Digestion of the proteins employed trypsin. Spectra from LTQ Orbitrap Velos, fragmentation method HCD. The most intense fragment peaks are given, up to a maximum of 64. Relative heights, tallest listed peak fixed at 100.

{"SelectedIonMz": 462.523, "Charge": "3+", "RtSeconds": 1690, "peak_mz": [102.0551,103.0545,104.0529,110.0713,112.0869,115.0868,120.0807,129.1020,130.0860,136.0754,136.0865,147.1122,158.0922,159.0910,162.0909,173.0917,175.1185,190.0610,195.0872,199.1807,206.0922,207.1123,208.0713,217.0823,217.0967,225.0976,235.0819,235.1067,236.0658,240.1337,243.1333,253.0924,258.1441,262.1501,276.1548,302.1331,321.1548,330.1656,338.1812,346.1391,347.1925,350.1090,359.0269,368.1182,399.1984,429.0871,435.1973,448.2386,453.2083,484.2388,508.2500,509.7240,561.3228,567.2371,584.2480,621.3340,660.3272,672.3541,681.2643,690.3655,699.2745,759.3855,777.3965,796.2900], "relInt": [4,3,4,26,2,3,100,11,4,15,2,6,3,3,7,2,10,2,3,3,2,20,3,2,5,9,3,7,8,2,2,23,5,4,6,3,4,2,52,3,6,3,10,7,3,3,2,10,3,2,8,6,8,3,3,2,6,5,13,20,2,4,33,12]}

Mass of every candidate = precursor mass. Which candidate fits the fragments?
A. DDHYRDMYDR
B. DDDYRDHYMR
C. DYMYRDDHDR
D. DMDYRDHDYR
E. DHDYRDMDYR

Answer: E
Tally of matched b and y ions: 6 for A, 1 for B, 1 for C, 5 for D and 9 for E.

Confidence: 0.99
Fragment ions: {"imm. M": 104.0529, "imm. H": 110.0713, "imm. R-NH3": 112.0869, "imm. Y": 136.0754, "y1-NH3": 158.0922, "y1": 175.1185, "a2": 225.0976, "b2-H2O": 235.0819, "b2": 253.0924, "y2-NH3": 321.1548, "y2": 338.1812, "b3-H2O": 350.1090, "b3": 368.1182, "y3-H2O": 435.1973, "y3": 453.2083, "y7^2+": 509.7240, "y8^2+": 567.2371, "y4": 584.2480, "y5-H2O": 681.2643, "y5": 699.2745}